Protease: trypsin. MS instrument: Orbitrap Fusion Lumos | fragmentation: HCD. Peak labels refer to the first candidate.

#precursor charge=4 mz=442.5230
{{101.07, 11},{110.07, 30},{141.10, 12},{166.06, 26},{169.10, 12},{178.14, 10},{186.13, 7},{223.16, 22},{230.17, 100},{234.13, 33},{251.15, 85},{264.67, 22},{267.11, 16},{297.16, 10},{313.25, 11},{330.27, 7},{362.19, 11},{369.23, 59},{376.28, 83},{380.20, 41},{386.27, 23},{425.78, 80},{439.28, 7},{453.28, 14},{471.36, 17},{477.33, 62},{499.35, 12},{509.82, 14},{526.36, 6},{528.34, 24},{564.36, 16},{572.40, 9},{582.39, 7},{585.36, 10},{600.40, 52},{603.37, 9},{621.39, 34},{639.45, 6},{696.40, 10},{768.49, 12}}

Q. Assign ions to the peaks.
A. 376.28 (y1 +K[+229.1629]); 477.33 (y2 +T); 564.36 (y3 +S); 621.39 (y4 +G); 251.15 (b2 +LH); 380.20 (b3 +E); 425.78 (b5++ +LK[+229.1629]); 509.82 (b7++ +PA); 603.37 (y4-H2O); 362.19 (b3-H2O); 223.16 (a2); 141.10 (int(PA-CO)); 169.10 (int(PA)); 267.11 (int(HE)); 297.16 (int(PAQ)); 471.36 (int(LK[+229.1629])); 526.36 (int(K[+229.1629]PA)); 582.39 (int(ELK[+229.1629]-H2O)); 600.40 (int(ELK[+229.1629])); 639.45 (int(LK[+229.1629]PA)); 101.07 (imm. Q); 110.07 (imm. H); 230.17 (tag ion)

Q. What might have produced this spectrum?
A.
* LHELK[+229.1629]PAQGSTK[+229.1629] (prob. 99%)

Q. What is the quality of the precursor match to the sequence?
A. The m/z should be 442.5187 in theory, so the error is +9.8 ppm.